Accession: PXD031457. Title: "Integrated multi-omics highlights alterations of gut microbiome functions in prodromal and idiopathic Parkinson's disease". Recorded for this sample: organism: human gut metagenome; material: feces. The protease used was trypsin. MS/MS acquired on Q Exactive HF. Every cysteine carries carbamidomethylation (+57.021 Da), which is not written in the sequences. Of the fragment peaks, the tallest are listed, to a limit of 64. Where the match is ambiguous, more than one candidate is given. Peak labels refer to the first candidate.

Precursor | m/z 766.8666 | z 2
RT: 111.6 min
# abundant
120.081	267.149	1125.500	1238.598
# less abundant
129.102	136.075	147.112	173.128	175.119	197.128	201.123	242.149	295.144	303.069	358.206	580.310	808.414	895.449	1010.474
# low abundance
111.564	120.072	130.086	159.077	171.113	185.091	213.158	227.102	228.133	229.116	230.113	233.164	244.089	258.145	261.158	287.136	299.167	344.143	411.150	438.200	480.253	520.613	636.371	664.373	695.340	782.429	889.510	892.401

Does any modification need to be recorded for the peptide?
Modifications to report: none.

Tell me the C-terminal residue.
The residue is arginine (R).

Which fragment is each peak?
{"immonium F": 120.081, "a2": 267.149, "y10": 1238.598, "y9": 1125.500, "b2": 295.144, "y4": 580.310, "internal SL-CO": 173.128, "y1": 175.119, "immonium Y": 136.075, "y7": 895.449, "y8": 1010.474, "internal SL": 201.123, "y6": 808.414, "internal FL-CO": 233.164, "y5": 695.340, "y2-NH3": 287.136, "internal LDD": 344.143, "internal FL": 261.158, "internal LD": 229.116}

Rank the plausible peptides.
1. FFLDDSLDYLER	99%

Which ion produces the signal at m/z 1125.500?
The peak at m/z 1125.500 is the ion y9, which here means the last 9 residues (DDSLDYLER), charge 1+.

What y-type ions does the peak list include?
y1, y4, y5, y6, y7, y8, y9 and y10.

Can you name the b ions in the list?
b2.